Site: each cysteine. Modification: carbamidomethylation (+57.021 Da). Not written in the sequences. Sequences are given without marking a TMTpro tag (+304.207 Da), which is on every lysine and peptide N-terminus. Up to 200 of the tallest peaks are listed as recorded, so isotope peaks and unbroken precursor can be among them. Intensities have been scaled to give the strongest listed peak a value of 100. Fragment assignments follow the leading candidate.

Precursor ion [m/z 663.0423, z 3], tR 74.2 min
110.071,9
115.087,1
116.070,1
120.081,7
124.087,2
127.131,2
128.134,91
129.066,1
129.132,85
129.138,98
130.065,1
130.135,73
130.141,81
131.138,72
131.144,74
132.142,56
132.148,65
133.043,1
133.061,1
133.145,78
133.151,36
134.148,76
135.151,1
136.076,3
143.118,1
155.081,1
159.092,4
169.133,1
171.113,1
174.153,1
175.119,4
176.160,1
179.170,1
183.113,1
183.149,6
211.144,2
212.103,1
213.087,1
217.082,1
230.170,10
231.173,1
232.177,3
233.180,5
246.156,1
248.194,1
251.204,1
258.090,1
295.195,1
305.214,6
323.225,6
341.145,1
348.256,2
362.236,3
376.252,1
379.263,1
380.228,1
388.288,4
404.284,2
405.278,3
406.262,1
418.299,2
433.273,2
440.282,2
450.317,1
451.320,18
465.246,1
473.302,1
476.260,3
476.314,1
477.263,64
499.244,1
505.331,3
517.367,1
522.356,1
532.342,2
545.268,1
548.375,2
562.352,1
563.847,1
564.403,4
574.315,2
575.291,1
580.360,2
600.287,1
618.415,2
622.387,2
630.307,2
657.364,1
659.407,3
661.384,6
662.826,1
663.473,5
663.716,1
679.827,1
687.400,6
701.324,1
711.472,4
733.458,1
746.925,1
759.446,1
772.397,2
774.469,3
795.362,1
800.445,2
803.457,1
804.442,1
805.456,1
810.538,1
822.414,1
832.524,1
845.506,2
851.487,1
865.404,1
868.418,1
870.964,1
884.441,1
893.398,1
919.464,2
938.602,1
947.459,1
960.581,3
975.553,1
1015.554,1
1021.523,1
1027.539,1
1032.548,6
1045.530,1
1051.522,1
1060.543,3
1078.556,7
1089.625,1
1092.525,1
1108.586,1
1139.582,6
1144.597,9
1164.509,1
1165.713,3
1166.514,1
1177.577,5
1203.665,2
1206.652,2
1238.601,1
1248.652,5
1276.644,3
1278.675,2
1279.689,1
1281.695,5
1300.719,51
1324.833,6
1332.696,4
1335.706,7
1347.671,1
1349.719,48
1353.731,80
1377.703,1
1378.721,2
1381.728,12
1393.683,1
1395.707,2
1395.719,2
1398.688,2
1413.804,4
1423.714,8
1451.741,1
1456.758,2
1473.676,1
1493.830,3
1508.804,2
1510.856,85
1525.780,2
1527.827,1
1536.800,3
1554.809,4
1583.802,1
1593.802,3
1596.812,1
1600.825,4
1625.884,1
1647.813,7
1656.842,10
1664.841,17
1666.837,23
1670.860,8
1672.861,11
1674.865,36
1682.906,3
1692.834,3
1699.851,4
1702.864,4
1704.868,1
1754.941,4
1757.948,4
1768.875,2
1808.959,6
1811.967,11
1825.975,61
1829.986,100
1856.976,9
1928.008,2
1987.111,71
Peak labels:
- y1 +K, 451.320
- y2 +I, 564.403
- y3 +F, 711.472
- y4 +V, 810.538
- y5 +Q, 938.602
- y6 +E[Cation:Na], 1089.625
- y7 +N, 1203.665
- y8 +P, 1300.719
- y9 +I, 1413.804
- y10 +P, 1510.856
- y11 +D, 1625.884
- b1 +G, 362.236
- b2 +D, 477.263
- b3 +P, 574.315
- b4 +I, 687.400
- b8, 1177.577
- b9 +V, 1276.644
- b10 +F, 1423.714
- b11 +I, 1536.800
- y10-NH3, 1493.830
- y10-H2O++, 746.925
- y11-H2O++, 804.442
- a4, 659.407
- a9, 1248.652
- a10, 1395.719
- a11, 1508.804
- p-NH3+++, 657.364
- p, 1987.111
- int PIPNE[Cation:Na]Q, 701.324
- imm. F, 120.081
- intact tag, 305.214
- reporter ion, 127.131
- reporter ion, 128.134
- reporter ion, 129.132
- reporter ion, 129.138
- reporter ion, 130.135
- reporter ion, 130.141
- reporter ion, 131.138
- reporter ion, 131.144
- reporter ion, 132.142
- reporter ion, 132.148
- reporter ion, 133.145
- reporter ion, 133.151
- reporter ion, 134.148
- reporter ion, 135.151
Suggested sequence: GDPIPNEQVFIK, carrying a sodium ion in place of a proton (+21.982 Da) at an undetermined site
P(correct): 0.90

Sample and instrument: Taxonomy: Rattus norvegicus. Recorded for this sample: material: hippocampus; time: aged (70 weeks old at start); tmt mix: ethanol gavage and water gavage rats; fraction: 24. Digestion: trypsin. Acquisition was done on Q Exactive HF.